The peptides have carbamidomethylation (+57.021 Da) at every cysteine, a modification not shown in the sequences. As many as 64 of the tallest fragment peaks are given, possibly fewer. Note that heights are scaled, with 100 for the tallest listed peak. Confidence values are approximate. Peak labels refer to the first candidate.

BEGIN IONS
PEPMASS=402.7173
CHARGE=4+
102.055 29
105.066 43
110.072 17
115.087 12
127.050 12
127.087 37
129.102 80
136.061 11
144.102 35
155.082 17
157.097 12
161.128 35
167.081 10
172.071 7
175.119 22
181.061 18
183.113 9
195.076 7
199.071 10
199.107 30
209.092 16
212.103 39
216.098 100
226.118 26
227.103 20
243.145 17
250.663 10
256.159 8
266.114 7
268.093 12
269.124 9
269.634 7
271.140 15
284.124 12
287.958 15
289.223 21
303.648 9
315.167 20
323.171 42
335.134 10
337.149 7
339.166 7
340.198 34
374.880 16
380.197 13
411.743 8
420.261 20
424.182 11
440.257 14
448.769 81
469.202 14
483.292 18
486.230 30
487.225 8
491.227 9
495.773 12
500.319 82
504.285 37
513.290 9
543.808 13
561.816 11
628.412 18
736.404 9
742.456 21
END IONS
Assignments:
102.055 → immonium E
127.087 → int(GP-CO)
129.102 → int(VG-CO)
144.102 → y1-NH3
155.082 → int(GP)
157.097 → int(VG)
161.128 → y1
172.071 → int(GN)
199.071 → b2-NH3
199.107 → int(PE-CO)
209.092 → int(PE-H2O)
212.103 → int(NP)
216.098 → b2
227.103 → int(PE)
243.145 → int(NK)
250.663 → y4++
266.114 → int(PEG-H2O)
269.124 → int(GNP)
271.140 → int(VGN)
284.124 → int(PEG)
289.223 → y2
315.167 → b3
340.198 → int(PNK)
374.880 → y10+++
411.743 → y7-NH3++
420.261 → y7++
440.257 → y8-NH3++
448.769 → y8++
469.202 → b5-NH3
483.292 → y4-NH3
486.230 → b5
500.319 → y4
504.285 → y9-H2O++
513.290 → y9++
561.816 → y10++
628.412 → y5
742.456 → y6
Putative peptide: SQVGNPEGPNKPNKK(+14.02)
ID confidence: uncertain, 55%
Other candidates: SQVGNPEGPNKPNK(+14.02)K, outside chance, 35%
These differ only in where the modification sits.
Protein match: Fructose-bisphosphate aldolase (fba, P53444) | Protein's organism: Neurospora crassa | Measured neutral mass: 1606.840 Da

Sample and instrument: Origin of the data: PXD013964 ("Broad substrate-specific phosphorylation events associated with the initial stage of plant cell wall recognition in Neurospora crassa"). The sample comes from Neurospora crassa. The digestion used trypsin. Source instrument: Q Exactive.